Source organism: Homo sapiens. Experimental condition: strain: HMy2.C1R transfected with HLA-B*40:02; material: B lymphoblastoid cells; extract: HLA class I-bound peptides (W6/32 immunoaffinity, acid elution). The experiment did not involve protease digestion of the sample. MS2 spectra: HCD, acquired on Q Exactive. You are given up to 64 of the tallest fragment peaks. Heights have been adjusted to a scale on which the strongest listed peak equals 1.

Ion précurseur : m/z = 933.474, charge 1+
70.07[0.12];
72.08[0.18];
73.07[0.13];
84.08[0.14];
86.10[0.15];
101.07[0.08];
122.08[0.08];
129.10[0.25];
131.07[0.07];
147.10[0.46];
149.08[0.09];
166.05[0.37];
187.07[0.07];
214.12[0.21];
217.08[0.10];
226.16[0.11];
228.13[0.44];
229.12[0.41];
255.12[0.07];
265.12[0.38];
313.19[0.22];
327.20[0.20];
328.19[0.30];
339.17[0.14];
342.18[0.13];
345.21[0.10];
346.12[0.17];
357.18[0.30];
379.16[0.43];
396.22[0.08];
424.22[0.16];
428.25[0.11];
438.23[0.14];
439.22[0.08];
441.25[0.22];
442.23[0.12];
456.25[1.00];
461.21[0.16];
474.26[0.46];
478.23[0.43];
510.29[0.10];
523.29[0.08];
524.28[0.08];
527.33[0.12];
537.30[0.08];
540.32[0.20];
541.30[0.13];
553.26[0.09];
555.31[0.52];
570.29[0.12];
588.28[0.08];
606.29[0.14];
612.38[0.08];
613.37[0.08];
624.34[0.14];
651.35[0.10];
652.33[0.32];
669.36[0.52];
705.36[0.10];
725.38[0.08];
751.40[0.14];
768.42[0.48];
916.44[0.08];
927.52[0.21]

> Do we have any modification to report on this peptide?
Yes (oxidation on M8).

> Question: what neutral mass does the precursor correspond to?
Applying (m/z − 1.00728) × 1 yields 932.467 Da.

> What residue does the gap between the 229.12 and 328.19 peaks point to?
A residue mass of 99.07, that of valine (V), matches the observed gap of 99.07.

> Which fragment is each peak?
[(166.05, "y_1 +M[Oxidation]"), (265.12, "y_2 +V"), (379.16, "y_3 +N"), (478.23, "y_4 +V"), (606.29, "y_5 +Q"), (705.36, "y_6 +V"), (229.12, "b_2 +VE"), (328.19, "b_3 +V"), (456.25, "b_4 +Q"), (555.31, "b_5 +V"), (669.36, "b_6 +N"), (768.42, "b_7 +V"), (461.21, "y_4-NH3"), (438.23, "b_4-H2O"), (439.22, "b_4-NH3"), (537.30, "b_5-H2O"), (651.35, "b_6-H2O"), (652.33, "b_6-NH3"), (751.40, "b_7-NH3"), (428.25, "a_4"), (916.44, "prec-NH3"), (214.12, "internal VN"), (228.13, "internal VQ"), (313.19, "internal VNV"), (327.20, "internal VQV"), (339.17, "internal EVQ-H2O"), (342.18, "internal QVN"), (357.18, "internal EVQ"), (441.25, "internal VQVN"), (72.08, "V immonium"), (101.07, "Q immonium")]

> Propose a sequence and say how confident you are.
  VEVQVNVM[Oxidation] - high

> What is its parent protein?
Cytosolic acyl coenzyme A thioester hydrolase (ACOT7, O00154), residues 136 to 143.

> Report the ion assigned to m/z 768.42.
m/z 768.42 is identified as b_7, representing the first 7 residues (VEVQVNV), charge 1+.

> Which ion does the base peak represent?
The annotation at m/z 456.25 is b_4, which stands for the first 4 residues (VEVQ), charge 1+.